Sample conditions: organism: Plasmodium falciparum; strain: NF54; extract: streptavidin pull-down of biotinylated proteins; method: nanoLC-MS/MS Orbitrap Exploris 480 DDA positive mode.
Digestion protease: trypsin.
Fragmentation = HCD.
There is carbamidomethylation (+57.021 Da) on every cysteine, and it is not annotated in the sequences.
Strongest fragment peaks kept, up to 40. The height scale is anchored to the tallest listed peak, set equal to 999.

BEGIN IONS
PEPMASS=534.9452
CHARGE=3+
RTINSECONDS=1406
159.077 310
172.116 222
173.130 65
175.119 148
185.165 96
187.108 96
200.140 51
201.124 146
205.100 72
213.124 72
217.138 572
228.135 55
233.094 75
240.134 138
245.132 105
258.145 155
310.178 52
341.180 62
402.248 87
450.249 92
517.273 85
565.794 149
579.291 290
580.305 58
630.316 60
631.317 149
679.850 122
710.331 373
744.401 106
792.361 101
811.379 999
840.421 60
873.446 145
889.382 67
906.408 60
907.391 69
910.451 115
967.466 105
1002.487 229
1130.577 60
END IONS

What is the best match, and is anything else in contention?
MIVEKEELNDLNR
Est. probability: 99%
Other possibilities: none

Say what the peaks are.
175.119 y1; 217.138 a2; 245.132 b2; 402.248 y3; 517.273 y4; 565.794 y9^2+; 630.316 y10^2+; 631.317 y5; 679.850 y11^2+; 744.401 y6; 873.446 y7; 1002.487 y8; 1130.577 y9
Probably mixed in: TGVTMEQFR (2+, m/z 534.76): 159.077 b2; 258.145 b3; 450.249 y3; 579.291 y4; 710.331 y5; 811.379 y6; 910.451 y7; 967.466 y8